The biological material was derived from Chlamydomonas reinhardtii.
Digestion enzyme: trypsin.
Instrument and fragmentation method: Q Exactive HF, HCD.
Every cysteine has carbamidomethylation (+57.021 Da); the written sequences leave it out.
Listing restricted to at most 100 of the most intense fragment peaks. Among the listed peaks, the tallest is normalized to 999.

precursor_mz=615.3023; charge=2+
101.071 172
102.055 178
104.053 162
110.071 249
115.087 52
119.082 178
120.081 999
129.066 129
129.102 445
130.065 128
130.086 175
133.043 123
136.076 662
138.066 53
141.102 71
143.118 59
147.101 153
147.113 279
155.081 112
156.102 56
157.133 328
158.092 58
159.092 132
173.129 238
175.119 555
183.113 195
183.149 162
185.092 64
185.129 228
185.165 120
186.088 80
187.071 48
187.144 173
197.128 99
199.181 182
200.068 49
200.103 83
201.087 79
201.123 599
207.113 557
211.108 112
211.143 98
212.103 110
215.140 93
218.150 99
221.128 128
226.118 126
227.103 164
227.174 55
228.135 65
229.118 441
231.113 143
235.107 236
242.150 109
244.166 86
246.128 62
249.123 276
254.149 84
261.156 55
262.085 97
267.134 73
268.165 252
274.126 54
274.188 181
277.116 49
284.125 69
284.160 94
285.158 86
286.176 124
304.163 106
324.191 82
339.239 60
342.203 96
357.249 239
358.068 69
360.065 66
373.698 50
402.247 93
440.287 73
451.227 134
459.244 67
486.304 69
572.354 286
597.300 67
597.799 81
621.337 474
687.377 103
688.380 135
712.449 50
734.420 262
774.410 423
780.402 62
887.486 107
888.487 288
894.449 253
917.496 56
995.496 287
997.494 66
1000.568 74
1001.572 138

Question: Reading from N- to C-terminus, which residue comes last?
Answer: Residue: arginine (R).

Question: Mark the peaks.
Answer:
mz,ion
175.119,y1
304.163,y2
451.227,y3
621.337,y5
734.420,y6
894.449,y7
995.496,y8
235.107,b2
158.092,y1-NH3
207.113,a2
102.055,immonium E
120.081,immonium F
133.043,immonium C(cam)
136.076,immonium Y

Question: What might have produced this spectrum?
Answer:
1) AYTCLGLFER - 99%